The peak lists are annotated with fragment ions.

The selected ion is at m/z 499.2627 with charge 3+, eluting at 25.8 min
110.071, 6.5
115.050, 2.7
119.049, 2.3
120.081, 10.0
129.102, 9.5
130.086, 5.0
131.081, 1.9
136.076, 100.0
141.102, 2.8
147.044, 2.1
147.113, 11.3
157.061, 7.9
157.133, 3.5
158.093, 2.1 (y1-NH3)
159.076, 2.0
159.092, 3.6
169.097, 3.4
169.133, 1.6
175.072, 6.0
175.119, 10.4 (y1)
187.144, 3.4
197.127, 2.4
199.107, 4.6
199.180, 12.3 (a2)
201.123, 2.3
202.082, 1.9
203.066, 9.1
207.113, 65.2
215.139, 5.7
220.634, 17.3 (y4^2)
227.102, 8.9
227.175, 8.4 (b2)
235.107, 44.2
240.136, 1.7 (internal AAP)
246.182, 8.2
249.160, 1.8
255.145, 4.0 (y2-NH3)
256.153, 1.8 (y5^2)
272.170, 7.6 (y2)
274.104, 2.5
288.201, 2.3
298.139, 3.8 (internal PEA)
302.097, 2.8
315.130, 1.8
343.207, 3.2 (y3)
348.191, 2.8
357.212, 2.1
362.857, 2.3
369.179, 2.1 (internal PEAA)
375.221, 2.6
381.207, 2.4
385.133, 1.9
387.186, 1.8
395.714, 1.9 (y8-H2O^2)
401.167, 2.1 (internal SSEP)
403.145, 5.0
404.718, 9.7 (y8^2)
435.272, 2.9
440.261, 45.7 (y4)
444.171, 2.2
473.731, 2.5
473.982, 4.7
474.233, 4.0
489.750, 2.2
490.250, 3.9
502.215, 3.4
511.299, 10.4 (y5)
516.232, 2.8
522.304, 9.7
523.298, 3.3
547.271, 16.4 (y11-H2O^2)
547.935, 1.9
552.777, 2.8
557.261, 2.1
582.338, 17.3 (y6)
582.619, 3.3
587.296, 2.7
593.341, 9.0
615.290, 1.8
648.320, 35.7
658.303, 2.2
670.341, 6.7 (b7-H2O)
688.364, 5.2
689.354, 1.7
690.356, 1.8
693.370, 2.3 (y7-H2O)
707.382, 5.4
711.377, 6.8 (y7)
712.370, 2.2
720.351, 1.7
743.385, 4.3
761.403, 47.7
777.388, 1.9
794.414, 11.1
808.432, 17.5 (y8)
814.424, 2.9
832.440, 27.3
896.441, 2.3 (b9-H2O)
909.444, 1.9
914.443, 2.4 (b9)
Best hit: ILTGSSEPEAAPAPR 99%
Modifications: none | Formula: C64H106N18O23 | Calculated mass: 1494.7678 Da | Precursor mass error: -1.0 ppm | Protein match: ProSAAS (Pcsk1n, Q9QXV0) | Taxon: Mus musculus | Precursor neutral mass: 1494.766 Da
Likely also present: SDSNASFLR/2 at m/z 498.74, with b2 203.066, y2 288.201, y3 435.272, y4 522.304, y5 593.341, y6 707.382, y7 794.414, y8 909.444

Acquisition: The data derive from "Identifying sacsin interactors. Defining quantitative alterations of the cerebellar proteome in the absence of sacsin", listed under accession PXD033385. Organisms in this study: Homo sapiens and Mus musculus. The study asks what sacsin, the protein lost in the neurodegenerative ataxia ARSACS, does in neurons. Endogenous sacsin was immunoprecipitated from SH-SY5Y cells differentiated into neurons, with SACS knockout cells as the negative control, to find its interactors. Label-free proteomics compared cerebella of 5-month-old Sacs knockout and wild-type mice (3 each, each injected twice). Recorded for this sample: strain: C57BL/6; material: cerebellum; genotype: wild type; extract: whole tissue lysate (8 M urea); method: Orbitrap Exploris 480. The peptides result from digestion with trypsin. Ions fragmented via HCD.